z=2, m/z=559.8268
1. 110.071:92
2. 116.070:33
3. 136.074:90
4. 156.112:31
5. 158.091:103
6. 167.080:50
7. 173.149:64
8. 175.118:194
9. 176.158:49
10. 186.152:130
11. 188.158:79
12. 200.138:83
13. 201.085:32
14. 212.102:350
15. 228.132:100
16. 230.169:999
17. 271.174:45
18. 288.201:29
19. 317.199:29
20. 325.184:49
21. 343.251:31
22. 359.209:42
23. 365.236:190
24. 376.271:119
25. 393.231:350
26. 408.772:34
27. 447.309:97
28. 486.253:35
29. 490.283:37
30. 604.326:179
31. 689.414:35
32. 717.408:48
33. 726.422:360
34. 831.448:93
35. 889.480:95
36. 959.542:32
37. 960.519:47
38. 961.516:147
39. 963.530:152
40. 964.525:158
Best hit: [TMT6plex]-YPNLNLR (very high, 99%)
Mods: a TMT 6/10/11-plex tag on the N-terminus | Calculated monoisotopic mass: 1117.6447 Da | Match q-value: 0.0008
Interpreted peaks:
immonium Y	136.074
y1-NH3	158.091
y1	175.118
intact tag	230.169
y2-NH3	271.174
y2	288.201
int. PNL	325.184
a1	365.236
b1	393.231
b2	490.283
b3	604.326
a4	689.414
b4	717.408
y6	726.422
b5	831.448

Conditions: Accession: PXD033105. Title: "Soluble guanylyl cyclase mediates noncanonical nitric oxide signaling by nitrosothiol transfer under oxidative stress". The study's record names Mus musculus and Rattus norvegicus. Digestion enzyme: trypsin. Spectra were acquired on Q Exactive HF.